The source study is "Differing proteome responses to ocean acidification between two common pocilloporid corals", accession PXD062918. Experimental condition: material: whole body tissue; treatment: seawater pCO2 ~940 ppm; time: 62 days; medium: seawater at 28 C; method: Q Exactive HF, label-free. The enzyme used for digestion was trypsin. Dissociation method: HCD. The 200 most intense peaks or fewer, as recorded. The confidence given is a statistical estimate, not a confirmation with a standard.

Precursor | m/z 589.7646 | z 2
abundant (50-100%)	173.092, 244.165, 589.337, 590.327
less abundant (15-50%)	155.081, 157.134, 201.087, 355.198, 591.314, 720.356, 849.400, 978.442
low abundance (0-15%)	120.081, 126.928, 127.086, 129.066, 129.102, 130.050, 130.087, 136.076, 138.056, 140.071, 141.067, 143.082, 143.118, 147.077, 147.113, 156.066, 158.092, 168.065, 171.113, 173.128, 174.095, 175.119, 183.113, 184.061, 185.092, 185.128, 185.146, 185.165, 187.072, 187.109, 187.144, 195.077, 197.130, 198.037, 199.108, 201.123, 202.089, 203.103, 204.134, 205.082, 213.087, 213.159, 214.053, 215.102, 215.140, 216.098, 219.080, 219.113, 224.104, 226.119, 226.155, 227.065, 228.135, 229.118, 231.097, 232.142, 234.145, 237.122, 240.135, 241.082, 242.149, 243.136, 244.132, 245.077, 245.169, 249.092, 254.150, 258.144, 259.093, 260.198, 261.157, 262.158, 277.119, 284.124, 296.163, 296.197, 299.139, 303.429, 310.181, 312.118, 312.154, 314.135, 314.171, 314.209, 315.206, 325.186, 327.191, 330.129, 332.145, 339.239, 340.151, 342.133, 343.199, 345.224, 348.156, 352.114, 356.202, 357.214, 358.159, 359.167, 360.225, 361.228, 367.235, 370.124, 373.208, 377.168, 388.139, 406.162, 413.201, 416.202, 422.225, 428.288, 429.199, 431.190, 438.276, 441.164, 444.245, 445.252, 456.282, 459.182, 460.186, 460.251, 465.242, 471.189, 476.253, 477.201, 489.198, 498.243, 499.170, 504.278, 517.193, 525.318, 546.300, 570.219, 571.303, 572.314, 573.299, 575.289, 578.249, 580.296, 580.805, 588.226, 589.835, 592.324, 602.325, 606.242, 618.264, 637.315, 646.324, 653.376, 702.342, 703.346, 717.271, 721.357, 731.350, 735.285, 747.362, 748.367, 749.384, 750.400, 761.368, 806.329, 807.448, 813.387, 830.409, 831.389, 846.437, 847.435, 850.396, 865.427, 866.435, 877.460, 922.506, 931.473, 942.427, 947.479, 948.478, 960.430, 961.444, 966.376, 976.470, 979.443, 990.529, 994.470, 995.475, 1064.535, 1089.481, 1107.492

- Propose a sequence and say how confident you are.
  AEEEEFAEPK [very high]

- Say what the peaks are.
  173.09 a2
244.17 y2
201.09 b2
978.44 y8
849.40 y7
720.36 y6
355.20 y3-H2O
129.10 y1-H2O
444.25 y4
241.08 int(EE-H2O)
231.10 int(EE-CO)
979.44 y8 M+1
259.09 int(EE)
960.43 y8-H2O
147.11 y1
226.16 y2-H2O
330.13 b3
373.21 y3
120.08 imm. F
735.29 b6
702.34 y6-H2O
831.39 y7-H2O
130.09 y1-NH3
348.16 int(EFA)
850.40 y7 M+1
721.36 y6 M+1
573.30 y5-H2O
1089.48 y9-H2O
174.10 a2 M+1
717.27 b6-H2O
312.12 b3-H2O
245.17 y2 M+1
477.20 int(EEFA)
277.12 int(EF)
219.11 int(FA)
1107.49 y9
441.16 b4-H2O
202.09 b2 M+1
296.16 y5++
356.20 y3-H2O M+1
406.16 int(EEF)
703.35 y6-H2O M+1
416.20 y7-H2O++
445.25 y4 M+1

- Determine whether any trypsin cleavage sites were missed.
  Missed sites: 0.

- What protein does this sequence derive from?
  Death-associated protein 1 (DAP, A0A2B4SKJ4), residues 45 to 54.